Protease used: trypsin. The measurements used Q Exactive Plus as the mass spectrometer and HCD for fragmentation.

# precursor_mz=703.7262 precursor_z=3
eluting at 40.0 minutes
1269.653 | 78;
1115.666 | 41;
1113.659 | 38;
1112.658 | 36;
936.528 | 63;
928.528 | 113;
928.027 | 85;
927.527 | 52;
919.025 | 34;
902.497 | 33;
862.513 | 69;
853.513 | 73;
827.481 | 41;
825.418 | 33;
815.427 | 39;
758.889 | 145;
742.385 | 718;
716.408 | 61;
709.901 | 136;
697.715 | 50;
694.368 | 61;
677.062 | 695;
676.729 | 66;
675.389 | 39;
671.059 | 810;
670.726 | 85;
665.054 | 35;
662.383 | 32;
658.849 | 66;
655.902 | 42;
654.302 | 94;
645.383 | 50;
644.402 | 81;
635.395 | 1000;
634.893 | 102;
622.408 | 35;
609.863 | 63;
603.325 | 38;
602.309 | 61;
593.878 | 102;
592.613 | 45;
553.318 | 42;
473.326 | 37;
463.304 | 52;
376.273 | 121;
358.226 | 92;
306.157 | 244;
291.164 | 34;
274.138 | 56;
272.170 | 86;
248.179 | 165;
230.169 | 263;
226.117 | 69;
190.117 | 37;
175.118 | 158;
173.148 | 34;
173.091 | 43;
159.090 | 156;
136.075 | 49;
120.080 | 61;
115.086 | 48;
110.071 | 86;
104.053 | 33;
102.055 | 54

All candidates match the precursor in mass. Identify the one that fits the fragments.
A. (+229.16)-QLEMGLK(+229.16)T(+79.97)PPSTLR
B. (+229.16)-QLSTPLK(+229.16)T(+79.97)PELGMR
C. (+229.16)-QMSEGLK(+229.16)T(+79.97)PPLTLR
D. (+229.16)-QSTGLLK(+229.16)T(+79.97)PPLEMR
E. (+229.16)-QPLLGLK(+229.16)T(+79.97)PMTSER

Candidate D, (+229.16)-QSTGLLK(+229.16)T(+79.97)PPLEMR. Match counts for b and y ions: 2 for A, 4 for B, 2 for C, 8 for D and 2 for E.

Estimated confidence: 99%
Annotated peaks:
- y1, 175.118
- y2, 306.157
- y6, 742.385
- b1, 358.226
- b4, 603.325
- b5, 716.408
- b7^2, 593.878
- b12^2, 902.497
- y7-98, 825.418
- y13-98^2, 827.481
- b8-98^2, 635.395
- b12-98^2, 853.513
- b13-98^2, 919.025
- precursor-98^3, 671.059
- precursor-18^3, 697.715
- immonium E, 102.055
- immonium M, 104.053
- cleaved tag, 230.169